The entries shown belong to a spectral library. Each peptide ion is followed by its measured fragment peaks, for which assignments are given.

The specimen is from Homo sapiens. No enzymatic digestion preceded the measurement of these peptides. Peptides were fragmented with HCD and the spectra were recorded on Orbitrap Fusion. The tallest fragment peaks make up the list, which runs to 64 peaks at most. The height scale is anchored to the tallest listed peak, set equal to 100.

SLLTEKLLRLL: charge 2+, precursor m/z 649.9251
(102.055,11) [imm. E]
(110.071,17)
(120.081,35)
(129.102,78)
(134.045,6)
(136.076,11)
(173.129,100) [a2]
(173.482,19)
(187.144,8) [internal LT-CO]
(197.129,11) [internal LT-H2O]
(199.181,7)
(201.124,62) [b2]
(215.139,11) [internal LT]
(240.134,18)
(253.166,11)
(314.208,14) [b3]
(366.250,9)
(397.245,6) [b4-H2O]
(401.288,16) [y3]
(472.276,10) [internal LTEK]
(493.324,19) [y8 2+]
(514.371,30) [y4]
(526.288,6) [b5-H2O]
(527.835,24) [b9 2+]
(538.759,10)
(540.861,9) [y9-H2O 2+]
(549.866,38) [y9 2+]
(584.377,8) [b10 2+]
(585.362,6)
(604.155,7)
(605.411,6)
(606.409,6) [y10 2+]
(613.343,11)
(622.440,15)
(626.571,6)
(627.455,51) [y5]
(627.915,10)
(632.265,7)
(634.285,6)
(640.919,16) [prec-H2O 2+]
(643.169,7)
(647.014,6)
(647.981,9)
(653.221,7)
(653.775,10)
(656.659,8)
(660.358,10)
(672.445,6)
(677.668,7)
(678.950,6)
(685.282,6)
(691.684,7)
(694.663,6)
(699.597,7)
(711.921,7)
(724.390,7)
(730.203,7)
(733.393,7)
(755.550,64) [y6]
(774.257,7)
(884.592,53) [y7]
(967.625,6) [y8-H2O]
(985.639,98) [y8]
(1098.724,48) [y9]
Probability correct: 0.99

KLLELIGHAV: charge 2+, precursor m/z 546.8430
(84.044,7) [imm. E-H2O]
(84.081,98) [imm. K-NH3]
(86.096,80) [imm. L/I]
(101.071,6)
(102.055,5) [imm. E]
(110.071,70) [imm. H]
(118.086,6) [y1]
(120.081,9)
(129.102,100)
(132.102,12)
(133.061,6)
(136.076,20)
(143.118,4)
(167.093,7)
(173.129,7)
(173.482,13)
(185.165,4)
(187.145,15)
(189.124,6) [y2]
(195.088,14)
(197.165,14)
(199.181,8)
(209.104,7)
(213.160,4)
(215.140,10)
(224.176,5) [b2-H2O]
(225.160,5) [b2-NH3]
(227.176,8)
(242.187,7) [b2]
(243.134,12)
(249.160,5)
(266.125,7) [internal GHA]
(308.172,6) [y3-H2O]
(326.184,9) [y3]
(348.167,7)
(355.271,4) [b3]
(356.219,8) [internal LLE]
(383.204,10) [y4]
(438.788,12)
(452.786,20) [b8 2+]
(488.303,14) [b9 2+]
(496.288,5) [y5]
(497.308,6)
(537.304,7)
(537.804,8)
(538.334,5) [prec-NH3 2+]
(555.228,4)
(558.830,5)
(597.398,5) [b5]
(609.374,7) [y6]
(663.384,5)
(684.405,5)
(710.481,6) [b6]
(725.432,8)
(734.418,6)
(738.414,7) [y7]
(767.503,15) [b7]
(819.476,4)
(847.470,10)
(851.499,22) [y8]
(879.491,5)
(904.559,5) [b8]
(960.552,6)
(964.582,11) [y9]
Probability correct: 0.99